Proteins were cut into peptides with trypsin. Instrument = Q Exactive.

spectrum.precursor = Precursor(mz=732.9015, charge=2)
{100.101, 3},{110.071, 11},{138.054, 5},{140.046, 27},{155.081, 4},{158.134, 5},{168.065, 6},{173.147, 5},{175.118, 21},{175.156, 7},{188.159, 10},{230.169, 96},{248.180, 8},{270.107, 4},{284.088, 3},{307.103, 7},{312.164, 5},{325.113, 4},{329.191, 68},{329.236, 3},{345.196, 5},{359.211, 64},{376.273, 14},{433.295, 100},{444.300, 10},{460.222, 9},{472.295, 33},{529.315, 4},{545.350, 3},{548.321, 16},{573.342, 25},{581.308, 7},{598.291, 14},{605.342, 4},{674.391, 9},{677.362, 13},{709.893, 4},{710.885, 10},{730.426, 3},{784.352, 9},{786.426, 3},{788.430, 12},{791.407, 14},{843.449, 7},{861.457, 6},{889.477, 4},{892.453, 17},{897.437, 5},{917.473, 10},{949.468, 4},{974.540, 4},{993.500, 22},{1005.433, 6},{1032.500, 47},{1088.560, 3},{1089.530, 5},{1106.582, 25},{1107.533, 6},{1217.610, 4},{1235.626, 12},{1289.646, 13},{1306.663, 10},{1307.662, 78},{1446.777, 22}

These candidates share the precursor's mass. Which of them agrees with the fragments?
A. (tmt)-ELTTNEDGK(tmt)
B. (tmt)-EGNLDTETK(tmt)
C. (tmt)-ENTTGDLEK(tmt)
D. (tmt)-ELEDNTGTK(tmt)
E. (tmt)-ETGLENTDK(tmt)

(tmt)-ELTTNEDGK(tmt), option A.

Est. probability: 99%
Ions assigned: whole tag 230.169, b1 359.211, y1 376.273, y2 433.295, a2 444.300, b2 472.295, a3 545.350, y3 548.321, b3 573.342, b4 674.391, y4 677.362, b5 788.430, y5 791.407, a6 889.477, y6 892.453, b6 917.473, y7 993.500, b7 1032.500, b8 1089.530, y8 1106.582